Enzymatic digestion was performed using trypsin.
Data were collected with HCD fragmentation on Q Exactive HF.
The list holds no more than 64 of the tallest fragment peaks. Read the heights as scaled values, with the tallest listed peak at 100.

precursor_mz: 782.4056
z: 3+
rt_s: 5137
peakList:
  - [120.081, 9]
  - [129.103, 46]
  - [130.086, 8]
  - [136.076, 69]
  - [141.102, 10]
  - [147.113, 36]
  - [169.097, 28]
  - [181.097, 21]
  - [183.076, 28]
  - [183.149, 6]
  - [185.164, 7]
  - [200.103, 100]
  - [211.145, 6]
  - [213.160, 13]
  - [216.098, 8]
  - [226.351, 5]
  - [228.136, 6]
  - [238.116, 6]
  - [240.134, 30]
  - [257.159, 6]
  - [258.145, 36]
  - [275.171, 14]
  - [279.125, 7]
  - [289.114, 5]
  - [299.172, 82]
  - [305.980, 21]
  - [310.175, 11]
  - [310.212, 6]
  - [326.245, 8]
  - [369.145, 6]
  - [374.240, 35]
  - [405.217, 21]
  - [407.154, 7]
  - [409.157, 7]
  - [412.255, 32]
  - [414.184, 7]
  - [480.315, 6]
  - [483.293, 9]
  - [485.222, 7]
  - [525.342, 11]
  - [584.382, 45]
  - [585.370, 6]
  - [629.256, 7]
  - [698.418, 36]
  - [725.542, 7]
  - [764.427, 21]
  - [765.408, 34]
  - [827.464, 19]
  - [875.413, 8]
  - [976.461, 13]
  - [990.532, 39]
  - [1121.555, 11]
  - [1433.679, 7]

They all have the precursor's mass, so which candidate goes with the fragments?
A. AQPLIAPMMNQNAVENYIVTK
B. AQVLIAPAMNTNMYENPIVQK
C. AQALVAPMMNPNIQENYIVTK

Which one? B, AQVLIAPAMNTNMYENPIVQK. Matched b and y ions: 2 for A, 13 for B and 3 for C.

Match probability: 99%
Interpreted peaks: 129.103 (y1-18), 130.086 (y1-17), 136.076 (immonium Y), 141.102 (AP-28 internal), 147.113 (y1), 169.097 (AP internal), 183.076 (b2-17), 183.149 (PI-28 internal), 185.164 (VL-28 internal), 200.103 (b2), 211.145 (PI internal), 213.160 (VL internal), 216.098 (NT internal), 228.136 (QV internal), 240.134 (APA internal), 257.159 (y2-18), 258.145 (y2-17), 275.171 (y2), 299.172 (b3), 310.212 (PIV internal), 326.245 (VLI internal), 374.240 (y3), 407.154 (YEN internal), 409.157 (NMY internal), 412.255 (b4), 414.184 (PAMN internal), 525.342 (b5), 584.382 (y5), 698.418 (y6), 827.464 (y7), 875.413 (y15^2), 990.532 (y8), 1121.555 (y9), 1433.679 (y12-17)